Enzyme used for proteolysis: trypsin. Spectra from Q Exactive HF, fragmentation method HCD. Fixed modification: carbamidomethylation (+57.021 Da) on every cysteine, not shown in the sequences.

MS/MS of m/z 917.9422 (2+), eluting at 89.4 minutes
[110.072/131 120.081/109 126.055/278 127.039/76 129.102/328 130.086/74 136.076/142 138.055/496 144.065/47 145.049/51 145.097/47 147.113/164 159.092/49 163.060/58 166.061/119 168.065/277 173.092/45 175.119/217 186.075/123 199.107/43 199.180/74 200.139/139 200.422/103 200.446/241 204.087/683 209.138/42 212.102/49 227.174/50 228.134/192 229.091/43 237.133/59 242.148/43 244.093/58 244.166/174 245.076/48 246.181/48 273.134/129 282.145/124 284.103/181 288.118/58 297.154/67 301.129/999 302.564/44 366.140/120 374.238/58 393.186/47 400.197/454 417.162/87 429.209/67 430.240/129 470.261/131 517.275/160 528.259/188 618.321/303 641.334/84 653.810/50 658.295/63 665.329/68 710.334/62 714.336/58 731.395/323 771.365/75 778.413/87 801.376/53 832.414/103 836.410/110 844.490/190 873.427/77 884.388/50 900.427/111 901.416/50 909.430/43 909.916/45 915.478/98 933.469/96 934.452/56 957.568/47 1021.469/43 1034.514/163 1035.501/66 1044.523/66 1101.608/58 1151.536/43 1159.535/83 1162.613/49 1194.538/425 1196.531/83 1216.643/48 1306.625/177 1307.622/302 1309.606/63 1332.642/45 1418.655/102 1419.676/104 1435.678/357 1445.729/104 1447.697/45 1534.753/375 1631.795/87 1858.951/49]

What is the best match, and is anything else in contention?
  YHVQICTTTPCWLR: very high, 99%

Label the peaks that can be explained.
110.07: imm. H
136.08: imm. Y
159.09: imm. W
175.12: y1
273.13: a2
301.13: b2
400.20: b3
528.26: b4
641.33: b5
714.34: y5-17
801.38: b6
832.41: y6
836.41: y13^2+
909.43: p-17^2+
933.47: y7
1034.51: y8
1194.54: y9
1307.62: y10
1418.66: y11-17
1435.68: y11
1534.75: y12

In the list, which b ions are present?
b2, b3, b4, b5 and b6.